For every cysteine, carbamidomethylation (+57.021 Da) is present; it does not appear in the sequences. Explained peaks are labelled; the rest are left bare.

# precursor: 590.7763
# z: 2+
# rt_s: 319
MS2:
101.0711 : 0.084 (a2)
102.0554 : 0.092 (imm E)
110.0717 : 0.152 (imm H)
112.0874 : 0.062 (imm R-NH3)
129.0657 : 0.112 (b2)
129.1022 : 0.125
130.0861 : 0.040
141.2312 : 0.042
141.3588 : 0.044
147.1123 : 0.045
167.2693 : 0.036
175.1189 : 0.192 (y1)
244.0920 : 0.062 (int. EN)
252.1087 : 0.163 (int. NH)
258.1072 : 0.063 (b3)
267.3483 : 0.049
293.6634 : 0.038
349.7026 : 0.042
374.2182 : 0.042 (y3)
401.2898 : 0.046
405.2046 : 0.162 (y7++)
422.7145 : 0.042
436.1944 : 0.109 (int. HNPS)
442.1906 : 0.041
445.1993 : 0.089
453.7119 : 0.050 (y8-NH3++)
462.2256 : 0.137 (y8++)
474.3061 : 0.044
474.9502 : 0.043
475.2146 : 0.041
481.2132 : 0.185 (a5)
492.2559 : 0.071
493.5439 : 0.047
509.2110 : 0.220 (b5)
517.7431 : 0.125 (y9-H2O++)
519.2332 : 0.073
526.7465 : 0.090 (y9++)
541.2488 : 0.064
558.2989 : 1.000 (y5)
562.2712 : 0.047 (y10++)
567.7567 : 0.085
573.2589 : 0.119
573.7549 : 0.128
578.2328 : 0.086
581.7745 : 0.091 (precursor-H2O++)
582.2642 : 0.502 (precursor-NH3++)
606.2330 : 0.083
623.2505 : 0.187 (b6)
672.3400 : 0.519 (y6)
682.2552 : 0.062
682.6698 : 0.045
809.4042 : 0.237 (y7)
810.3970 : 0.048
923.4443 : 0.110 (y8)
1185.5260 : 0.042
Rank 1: GAENHNPSQAR
Estimated probability: 99%
Mods: none
Elemental formula: C46H73N19O18
Calculated monoisotopic mass: 1179.5381 Da
Matched intensity: 73%
Protein match: Uncharacterized protein (AXG93_374s1170, A0A176WHS5)
Location: 312-322

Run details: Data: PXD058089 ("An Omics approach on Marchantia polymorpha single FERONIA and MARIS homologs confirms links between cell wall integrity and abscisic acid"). The sample was obtained from Marchantia polymorpha. Sample conditions: run type: fraction series; material: thallus with rhizoids; pooled conditions: Tak-1, Tak-2, Mpfer-1, Mpmri-1; extract: strong cation exchange fractionation; fraction: SCX fraction 8. Peptides were generated by digestion with trypsin. The measurements used Q Exactive Plus as the mass spectrometer and HCD for fragmentation.